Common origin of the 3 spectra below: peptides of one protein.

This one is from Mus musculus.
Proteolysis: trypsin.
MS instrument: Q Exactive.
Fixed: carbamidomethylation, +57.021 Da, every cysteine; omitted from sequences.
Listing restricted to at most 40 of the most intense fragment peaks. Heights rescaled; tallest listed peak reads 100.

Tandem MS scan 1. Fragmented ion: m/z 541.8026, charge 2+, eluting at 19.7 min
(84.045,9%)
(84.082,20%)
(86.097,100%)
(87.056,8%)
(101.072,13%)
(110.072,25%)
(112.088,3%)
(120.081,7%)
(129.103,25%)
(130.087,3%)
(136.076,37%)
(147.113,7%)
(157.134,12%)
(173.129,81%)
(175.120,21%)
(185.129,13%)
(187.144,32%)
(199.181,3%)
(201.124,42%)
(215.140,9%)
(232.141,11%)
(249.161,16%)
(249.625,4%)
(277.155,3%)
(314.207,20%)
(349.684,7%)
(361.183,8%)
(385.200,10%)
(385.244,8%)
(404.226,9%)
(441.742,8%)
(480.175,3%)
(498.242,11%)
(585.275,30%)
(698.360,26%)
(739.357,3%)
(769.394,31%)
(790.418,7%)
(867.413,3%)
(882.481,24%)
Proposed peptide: SILALSHEGR (almost certain, 99%)
Fragment matches: 84.045 [Imm-E-H2O], 86.097 [Imm-L/I], 110.072 [Imm-H], 112.088 [Imm-R-NH3], 157.134 [internal-LA-CO], 173.129 [a2], 175.120 [y1], 185.129 [internal-LA], 201.124 [b2], 232.141 [y2], 314.207 [b3], 349.684 [y6^2+], 361.183 [y3], 385.200 [y7^2+], 385.244 [b4], 441.742 [y8^2+], 498.242 [y4], 585.275 [y5], 698.360 [y6], 769.394 [y7], 882.481 [y8]

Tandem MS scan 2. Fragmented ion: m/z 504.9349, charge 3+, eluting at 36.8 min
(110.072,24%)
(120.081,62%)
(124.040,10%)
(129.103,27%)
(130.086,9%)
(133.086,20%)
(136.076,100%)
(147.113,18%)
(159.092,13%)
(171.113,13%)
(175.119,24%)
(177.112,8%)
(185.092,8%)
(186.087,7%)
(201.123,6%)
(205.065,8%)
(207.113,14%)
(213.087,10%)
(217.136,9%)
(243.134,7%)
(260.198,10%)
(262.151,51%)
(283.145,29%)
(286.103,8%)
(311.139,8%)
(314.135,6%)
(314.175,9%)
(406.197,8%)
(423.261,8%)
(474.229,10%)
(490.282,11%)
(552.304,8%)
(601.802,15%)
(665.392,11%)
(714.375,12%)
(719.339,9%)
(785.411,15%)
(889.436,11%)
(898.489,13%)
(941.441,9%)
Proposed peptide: TPDTSLLASHMLAR (almost certain, 99%)
Fragment matches: 110.072 [Imm-H], 171.113 [a2], 175.119 [y1], 314.135 [b3], 314.175 [y5^2+], 490.282 [y4], 714.375 [y6], 785.411 [y7], 898.489 [y8]

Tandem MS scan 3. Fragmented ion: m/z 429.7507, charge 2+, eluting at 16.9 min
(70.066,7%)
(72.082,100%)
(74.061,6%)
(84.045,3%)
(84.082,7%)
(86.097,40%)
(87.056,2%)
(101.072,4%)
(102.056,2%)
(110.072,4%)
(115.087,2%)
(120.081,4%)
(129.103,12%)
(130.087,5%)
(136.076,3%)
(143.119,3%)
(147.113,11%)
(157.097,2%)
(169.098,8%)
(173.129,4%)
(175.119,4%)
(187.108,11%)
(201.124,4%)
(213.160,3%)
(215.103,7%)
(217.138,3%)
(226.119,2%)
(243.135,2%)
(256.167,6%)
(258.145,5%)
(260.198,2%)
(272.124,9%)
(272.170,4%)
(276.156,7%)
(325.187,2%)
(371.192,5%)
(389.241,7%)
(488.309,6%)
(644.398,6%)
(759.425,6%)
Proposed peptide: VDGVVLEK (almost certain, 99%)
Fragment matches: 72.082 [Imm-V], 84.045 [Imm-E-H2O], 84.082 [Imm-K-NH3], 86.097 [Imm-L/I], 102.056 [Imm-E], 129.103 [y1-H2O], 130.087 [y1-NH3], 147.113 [y1], 157.097 [internal-GV], 187.108 [a2], 213.160 [internal-VL], 215.103 [b2], 243.135 [internal-LE], 256.167 [internal-GVV], 258.145 [y2-H2O], 272.124 [b3], 276.156 [y2], 371.192 [b4], 389.241 [y3], 488.309 [y4], 644.398 [y6], 759.425 [y7]

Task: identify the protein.
Prostaglandin F2 receptor negative regulator (Ptgfrn, Q9WV91).

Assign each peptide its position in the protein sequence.
SILALSHEGR (195-204), TPDTSLLASHMLAR (320-333), VDGVVLEK (625-632).

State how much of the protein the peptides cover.
They account for 32 of the protein's 879 residues (4%).